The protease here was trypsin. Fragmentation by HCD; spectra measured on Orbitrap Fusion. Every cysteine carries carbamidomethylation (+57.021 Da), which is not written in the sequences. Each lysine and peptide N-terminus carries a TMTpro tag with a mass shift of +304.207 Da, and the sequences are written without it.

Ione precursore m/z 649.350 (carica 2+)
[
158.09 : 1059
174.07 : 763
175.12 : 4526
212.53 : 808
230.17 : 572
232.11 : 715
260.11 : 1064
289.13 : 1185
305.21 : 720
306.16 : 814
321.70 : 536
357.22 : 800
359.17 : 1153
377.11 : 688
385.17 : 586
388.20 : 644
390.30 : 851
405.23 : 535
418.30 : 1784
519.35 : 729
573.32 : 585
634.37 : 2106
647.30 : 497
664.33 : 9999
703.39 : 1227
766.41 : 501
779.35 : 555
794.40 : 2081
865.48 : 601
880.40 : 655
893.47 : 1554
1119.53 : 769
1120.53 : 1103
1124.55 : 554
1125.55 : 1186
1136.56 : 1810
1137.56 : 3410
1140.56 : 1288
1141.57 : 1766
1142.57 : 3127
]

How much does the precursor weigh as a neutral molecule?
Evaluating 2 × (m/z − 1.00728) gives 1296.685 Da.

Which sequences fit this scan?
#1 LTDCVVMR	0.99

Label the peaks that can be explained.
y1-NH3 at 158.09; y1 at 175.12; internal CV-CO at 232.11; internal CV at 260.11; y2-NH3 at 289.13; tag ion at 305.21; y2 at 306.16; internal CVV at 359.17; internal TDC at 377.11; y3-NH3 at 388.20; a1 at 390.30; y3 at 405.23; b1 at 418.30; b2 at 519.35; b3 at 634.37; y5-NH3 at 647.30; y5 at 664.33; a4 at 766.41; y6 at 779.35; b4 at 794.40; a5 at 865.48; y7 at 880.40; b5 at 893.47

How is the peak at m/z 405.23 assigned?
m/z 405.23 = y3; the last 3 residues (VMR), charge 1+.